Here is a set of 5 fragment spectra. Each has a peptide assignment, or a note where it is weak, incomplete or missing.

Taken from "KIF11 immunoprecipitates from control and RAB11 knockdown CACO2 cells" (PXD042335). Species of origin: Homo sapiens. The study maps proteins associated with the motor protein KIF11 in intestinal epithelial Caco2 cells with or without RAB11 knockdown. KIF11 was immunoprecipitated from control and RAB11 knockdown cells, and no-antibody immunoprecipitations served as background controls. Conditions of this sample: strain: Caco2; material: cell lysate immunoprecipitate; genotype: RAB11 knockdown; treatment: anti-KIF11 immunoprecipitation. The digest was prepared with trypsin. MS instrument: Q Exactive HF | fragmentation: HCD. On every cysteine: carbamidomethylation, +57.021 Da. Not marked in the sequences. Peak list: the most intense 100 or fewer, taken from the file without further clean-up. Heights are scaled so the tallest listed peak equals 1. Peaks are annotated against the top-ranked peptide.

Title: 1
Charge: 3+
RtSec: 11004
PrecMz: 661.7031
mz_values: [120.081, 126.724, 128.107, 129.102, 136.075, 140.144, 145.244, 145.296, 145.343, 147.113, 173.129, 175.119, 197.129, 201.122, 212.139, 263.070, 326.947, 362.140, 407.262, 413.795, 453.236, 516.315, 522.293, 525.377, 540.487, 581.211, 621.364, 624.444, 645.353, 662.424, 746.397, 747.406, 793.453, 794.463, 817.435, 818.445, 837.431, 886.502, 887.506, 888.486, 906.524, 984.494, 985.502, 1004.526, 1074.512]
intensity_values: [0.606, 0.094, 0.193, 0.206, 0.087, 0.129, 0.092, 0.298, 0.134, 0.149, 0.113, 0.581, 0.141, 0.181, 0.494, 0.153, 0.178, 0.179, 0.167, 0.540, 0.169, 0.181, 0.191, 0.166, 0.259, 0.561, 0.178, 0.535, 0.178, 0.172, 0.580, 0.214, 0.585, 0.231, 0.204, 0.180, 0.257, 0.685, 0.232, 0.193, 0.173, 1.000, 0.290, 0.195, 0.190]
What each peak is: [(147.113, "y_1"), (407.262, "y_3"), (522.293, "y_4"), (621.364, "y_5"), (837.431, "y_7"), (984.494, "y_8"), (525.377, "b_5"), (624.444, "b_6"), (886.502, "b_8"), (129.102, "y_1-H2O"), (362.140, "internal VM(ox)D"), (120.081, "F immonium"), (887.506, "b_8 iso1"), (985.502, "y_8 iso1")]
Candidates, best first:
1) KVIALVM(ox)DIFTDVDIFK - near certain
Calculated monoisotopic mass: 1982.0798 Da
Residues whose order the peaks leave open: K1-L5, M7-D8, T11-D12, I15-F16

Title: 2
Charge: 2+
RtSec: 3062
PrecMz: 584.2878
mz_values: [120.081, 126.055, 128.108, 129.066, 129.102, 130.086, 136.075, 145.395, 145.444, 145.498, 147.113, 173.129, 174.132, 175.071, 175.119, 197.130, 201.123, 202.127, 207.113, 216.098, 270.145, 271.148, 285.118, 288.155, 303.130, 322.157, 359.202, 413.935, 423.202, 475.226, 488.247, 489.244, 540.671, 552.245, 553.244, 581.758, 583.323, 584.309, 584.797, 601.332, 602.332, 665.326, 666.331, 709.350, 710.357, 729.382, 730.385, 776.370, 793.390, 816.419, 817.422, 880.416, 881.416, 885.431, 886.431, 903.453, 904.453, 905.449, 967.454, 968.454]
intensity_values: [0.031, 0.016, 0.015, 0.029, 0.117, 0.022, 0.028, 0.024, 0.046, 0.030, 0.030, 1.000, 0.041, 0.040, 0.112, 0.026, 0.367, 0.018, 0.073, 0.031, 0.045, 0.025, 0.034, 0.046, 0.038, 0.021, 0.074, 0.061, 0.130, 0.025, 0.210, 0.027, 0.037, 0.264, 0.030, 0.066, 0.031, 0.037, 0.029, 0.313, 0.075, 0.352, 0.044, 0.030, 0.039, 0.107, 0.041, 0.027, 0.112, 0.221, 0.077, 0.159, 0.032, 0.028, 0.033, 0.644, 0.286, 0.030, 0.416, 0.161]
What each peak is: [(175.119, "y_1"), (322.157, "y_2"), (423.202, "y_3"), (552.245, "y_4"), (665.326, "y_5"), (793.390, "y_6"), (880.416, "y_7"), (967.454, "y_8"), (201.123, "b_2"), (288.155, "b_3"), (359.202, "y_3-CH4SO"), (488.247, "y_4-CH4SO"), (601.332, "y_5-CH4SO"), (776.370, "y_6-NH3"), (816.419, "y_7-CH4SO"), (903.453, "y_8-CH4SO"), (475.226, "y_8-H2O++"), (270.145, "b_3-H2O"), (173.129, "a_2"), (175.071, "internal SS"), (216.098, "internal SQ"), (285.118, "internal SSQ-H2O"), (303.130, "internal SSQ"), (174.132, "a_2 iso1"), (202.127, "b_2 iso1"), (553.244, "y_4 iso1"), (602.332, "y_5-CH4SO iso1"), (666.331, "y_5 iso1"), (817.422, "y_7-CH4SO iso1"), (881.416, "y_7 iso1"), (904.453, "y_8-CH4SO iso1"), (905.449, "y_8-CH4SO iso2"), (968.454, "y_8 iso1")]
Candidates, best first:
1) SLSSQIETM(ox)R - near certain
Calculated monoisotopic mass: 1166.5601 Da
Residues whose order the peaks leave open: S1-L2

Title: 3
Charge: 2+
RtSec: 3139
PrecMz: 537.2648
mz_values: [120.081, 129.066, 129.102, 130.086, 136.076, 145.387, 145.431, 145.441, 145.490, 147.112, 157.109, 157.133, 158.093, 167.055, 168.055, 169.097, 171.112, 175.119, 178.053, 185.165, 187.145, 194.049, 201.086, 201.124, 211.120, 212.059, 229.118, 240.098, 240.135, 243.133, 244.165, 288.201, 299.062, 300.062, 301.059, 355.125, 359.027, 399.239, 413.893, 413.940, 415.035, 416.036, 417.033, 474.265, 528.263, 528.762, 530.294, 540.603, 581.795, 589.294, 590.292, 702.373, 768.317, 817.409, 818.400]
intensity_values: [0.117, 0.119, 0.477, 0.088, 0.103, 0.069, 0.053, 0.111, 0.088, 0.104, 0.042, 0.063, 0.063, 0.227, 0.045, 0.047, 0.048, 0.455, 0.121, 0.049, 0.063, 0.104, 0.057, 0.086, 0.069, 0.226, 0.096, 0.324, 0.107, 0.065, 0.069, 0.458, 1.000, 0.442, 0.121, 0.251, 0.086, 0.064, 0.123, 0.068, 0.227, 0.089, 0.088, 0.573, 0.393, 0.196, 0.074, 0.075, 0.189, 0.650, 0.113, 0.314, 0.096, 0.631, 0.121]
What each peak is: [(175.119, "y_1"), (288.201, "y_2"), (474.265, "y_4"), (589.294, "y_5"), (702.373, "y_6"), (817.409, "y_7"), (157.109, "y_1-H2O"), (158.093, "y_1-NH3"), (399.239, "y_3-H2O"), (240.098, "b_2-NH3"), (355.125, "b_3-NH3"), (768.317, "b_7-H2O"), (528.263, "precursor-H2O++"), (201.124, "internal DL-CO"), (229.118, "internal DL"), (243.133, "internal EL"), (528.762, "precursor-H2O++ iso1"), (590.292, "y_5 iso1")]
Candidates, best first:
1) QQDLDGELR - near certain
Calculated monoisotopic mass: 1072.5149 Da
Residues whose order the peaks leave open: G6-E7

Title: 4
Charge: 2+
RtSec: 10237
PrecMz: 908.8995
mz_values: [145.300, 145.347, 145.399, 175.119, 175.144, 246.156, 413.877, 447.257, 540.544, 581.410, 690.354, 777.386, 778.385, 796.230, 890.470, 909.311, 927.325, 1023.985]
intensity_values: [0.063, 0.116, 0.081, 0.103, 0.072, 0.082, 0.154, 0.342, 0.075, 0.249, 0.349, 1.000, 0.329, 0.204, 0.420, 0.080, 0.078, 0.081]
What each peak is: [(175.119, "y_1"), (777.386, "y_6"), (890.470, "y_7"), (927.325, "b_7"), (778.385, "y_6 iso1")]
Candidates, best first:
1) DEDMLCYLM(ox)NLEVR - toss-up

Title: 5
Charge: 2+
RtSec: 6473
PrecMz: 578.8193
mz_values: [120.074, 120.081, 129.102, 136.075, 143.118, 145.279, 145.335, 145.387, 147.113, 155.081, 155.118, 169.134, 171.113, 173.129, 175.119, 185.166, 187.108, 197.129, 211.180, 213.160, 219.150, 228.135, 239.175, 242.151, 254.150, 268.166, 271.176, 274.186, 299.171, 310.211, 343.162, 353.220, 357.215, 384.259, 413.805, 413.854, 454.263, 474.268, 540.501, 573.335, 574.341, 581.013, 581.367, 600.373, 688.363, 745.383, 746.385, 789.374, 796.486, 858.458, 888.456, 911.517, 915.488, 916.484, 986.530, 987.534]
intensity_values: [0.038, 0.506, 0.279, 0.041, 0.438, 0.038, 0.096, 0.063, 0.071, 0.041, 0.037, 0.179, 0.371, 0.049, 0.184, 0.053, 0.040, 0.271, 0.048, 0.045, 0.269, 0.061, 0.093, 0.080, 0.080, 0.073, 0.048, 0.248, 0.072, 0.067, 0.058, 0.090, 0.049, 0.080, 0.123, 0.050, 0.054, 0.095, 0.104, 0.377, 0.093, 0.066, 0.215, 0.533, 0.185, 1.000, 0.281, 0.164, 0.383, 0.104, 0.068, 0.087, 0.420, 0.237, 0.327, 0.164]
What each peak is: [(175.119, "y_1"), (274.186, "y_2"), (474.268, "y_4"), (573.335, "y_5"), (688.363, "y_6"), (745.383, "y_7"), (858.458, "y_8"), (915.488, "y_9"), (986.530, "y_10"), (171.113, "b_2"), (242.151, "b_3"), (299.171, "b_4"), (143.118, "a_2"), (271.176, "a_4"), (228.135, "internal GLG"), (343.162, "internal GLGD"), (574.341, "y_5 iso1"), (746.385, "y_7 iso1"), (916.484, "y_9 iso1"), (987.534, "y_10 iso1")]
Candidates, best first:
1) GLAGLGDVAEVR - near certain
Calculated monoisotopic mass: 1155.6248 Da
Residues whose order the peaks leave open: G1-L2, A9-E10